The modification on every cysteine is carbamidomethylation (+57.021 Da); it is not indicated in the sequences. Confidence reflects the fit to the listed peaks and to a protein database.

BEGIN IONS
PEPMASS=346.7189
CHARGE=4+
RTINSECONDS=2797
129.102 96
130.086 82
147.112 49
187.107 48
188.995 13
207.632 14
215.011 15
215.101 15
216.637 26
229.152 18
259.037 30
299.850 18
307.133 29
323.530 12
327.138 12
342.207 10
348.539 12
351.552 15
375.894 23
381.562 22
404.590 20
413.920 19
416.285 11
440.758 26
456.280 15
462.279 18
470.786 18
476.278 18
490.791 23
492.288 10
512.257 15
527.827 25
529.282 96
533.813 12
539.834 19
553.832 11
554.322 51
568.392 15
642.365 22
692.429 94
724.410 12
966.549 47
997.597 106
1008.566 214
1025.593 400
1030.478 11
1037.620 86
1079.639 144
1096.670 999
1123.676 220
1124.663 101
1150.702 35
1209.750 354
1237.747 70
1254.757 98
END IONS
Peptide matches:
* RTRDLVRAGVLK 99%
Mods: none
Theoretical neutral mass: 1382.8470 Da
Precursor error: -0.4 ppm
Matched intensity: 72%
Bonds covered: 8 of 11
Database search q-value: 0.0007
Taxon: Homo sapiens
Precursor neutral mass: 1382.846 Da
Residues the ladder does not order: R1-R3, V6-R7
Assigned peaks: 1096.670: a10 | 1025.593: b9 | 1209.750: y11-H2O | 1008.566: b9-NH3 | 997.597: a9 | 1124.663: b10 | 129.102: y1-H2O | 529.282: b4 | 692.429: parent++ | 130.086: y1-NH3 | 1237.747: b11 | 554.322: b10-NH3++ | 147.112: y1 | 440.758: b7-NH3++ | 642.365: b5 | 476.278: b8-NH3++ | 299.850: b7+++ | 512.257: b4-NH3 | 207.632: b3++ | 724.410: b6-NH3 | 323.530: b8+++ | 416.285: y4 | 553.832: b10-H2O++

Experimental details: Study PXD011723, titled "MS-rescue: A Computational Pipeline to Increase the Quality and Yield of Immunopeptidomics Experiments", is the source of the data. organism=Homo sapiens. Prep note: protease digestion skipped. Recorded on Orbitrap Fusion Lumos.